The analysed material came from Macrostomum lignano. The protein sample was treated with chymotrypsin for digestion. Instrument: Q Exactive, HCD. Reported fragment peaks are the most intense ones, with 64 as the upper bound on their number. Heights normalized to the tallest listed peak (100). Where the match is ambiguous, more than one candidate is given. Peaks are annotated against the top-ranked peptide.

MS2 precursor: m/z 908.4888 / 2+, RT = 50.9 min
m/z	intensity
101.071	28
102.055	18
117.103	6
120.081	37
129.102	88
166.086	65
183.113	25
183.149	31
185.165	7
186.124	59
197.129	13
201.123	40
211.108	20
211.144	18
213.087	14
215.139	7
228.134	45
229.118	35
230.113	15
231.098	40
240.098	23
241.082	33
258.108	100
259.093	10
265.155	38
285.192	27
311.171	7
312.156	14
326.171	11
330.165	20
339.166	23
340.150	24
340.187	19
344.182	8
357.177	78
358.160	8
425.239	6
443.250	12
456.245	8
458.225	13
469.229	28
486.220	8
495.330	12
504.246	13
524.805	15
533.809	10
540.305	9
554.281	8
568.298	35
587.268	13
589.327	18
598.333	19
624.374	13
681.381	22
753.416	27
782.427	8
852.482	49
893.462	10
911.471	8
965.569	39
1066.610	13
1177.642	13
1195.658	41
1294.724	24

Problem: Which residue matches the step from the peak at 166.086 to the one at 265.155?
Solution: The separation is 99.069, consistent with valine (V) at residue mass 99.068.

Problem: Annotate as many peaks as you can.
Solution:
y1 +F: 166.086
y2 +V: 265.155
b3 +VGK: 285.192
b5 +PI: 495.330
b6 +E: 624.374
b7 +E: 753.416
b8 +V: 852.482
b9 +I: 965.569
b10 +T: 1066.610
b10(2+): 533.809
b11 +E: 1195.658
b11(2+): 598.333
b12 +V: 1294.724
y4-H2O: 504.246
b10-H2O(2+): 524.805
b11-H2O: 1177.642
b11-H2O(2+): 589.327
a2: 129.102
internal-TEV-H2O: 312.156
internal-ITE-H2O: 326.171
internal-TEV: 330.165
internal-EVQ-H2O: 339.166
internal-EEV-H2O: 340.150
internal-PIE: 340.187
internal-ITE: 344.182
internal-EVQ: 357.177
internal-EEV: 358.160
internal-EVIT: 443.250
internal-VQEV: 456.245
internal-TEVQ: 458.225
internal-PIEE: 469.229
internal-EVQE: 486.220
internal-PIEEV: 568.298
internal-PIEEVI: 681.381
immonium Q: 101.071
immonium E: 102.055
immonium F: 120.081

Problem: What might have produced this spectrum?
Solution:
1. VGKPIEEVITEVQEVF [0.99]

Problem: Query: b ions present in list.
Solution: b3, b5, b6, b7, b8, b9, b10, b11 and b12.

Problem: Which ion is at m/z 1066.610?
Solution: m/z 1066.610 is assigned as b10, that is, the first 10 residues (VGKPIEEVIT), charge 1+.

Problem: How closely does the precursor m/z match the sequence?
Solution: The mass error is -1.9 ppm, as the calculated m/z is 908.4906.

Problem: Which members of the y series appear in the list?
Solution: y1 and y2.